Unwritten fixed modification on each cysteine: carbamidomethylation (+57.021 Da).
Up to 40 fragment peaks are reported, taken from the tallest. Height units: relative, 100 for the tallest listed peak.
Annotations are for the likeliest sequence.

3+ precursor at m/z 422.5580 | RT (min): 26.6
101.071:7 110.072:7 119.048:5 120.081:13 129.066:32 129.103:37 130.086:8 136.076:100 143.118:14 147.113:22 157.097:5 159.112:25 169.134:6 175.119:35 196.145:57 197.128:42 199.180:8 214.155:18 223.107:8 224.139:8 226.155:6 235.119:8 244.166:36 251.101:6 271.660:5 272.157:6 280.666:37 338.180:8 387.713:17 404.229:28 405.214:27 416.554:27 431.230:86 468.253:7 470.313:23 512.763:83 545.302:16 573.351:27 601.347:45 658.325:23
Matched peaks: y1 (175.119); y4++ (280.666); y5++ (338.180); y6++ (387.713); y7++ (431.230); y8++ (512.763); b3 (405.214); y4-H2O++ (271.660); y4-NH3++ (272.157); y5-NH3 (658.325); b2-H2O (224.139); a1 (101.071); a2 (214.155); p-H2O+++ (416.554); int(YS-CO) (223.107); int(YS) (251.101); Y immonium (136.076)
Candidate: QIYSVDQTRR
Conf.: 99%
PTMs: none; Formula: C53H88N18O18; Mass error: -0.2 ppm; Matched intensity: 51%; Bond coverage: 6 of 9; Organism: Homo sapiens; Observed mass: 1264.652 Da; Order not fixed by the main ion series: Q1-I2, Q7-R9

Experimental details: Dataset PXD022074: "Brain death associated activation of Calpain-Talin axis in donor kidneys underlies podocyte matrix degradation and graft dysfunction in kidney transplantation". The sample under study is from Homo sapiens. Recorded for this sample: run type: fraction series; material: kidney cortex biopsy, pooled; fraction: gel slice 06. Digestion protease: trypsin. Instrument: Q Exactive HF.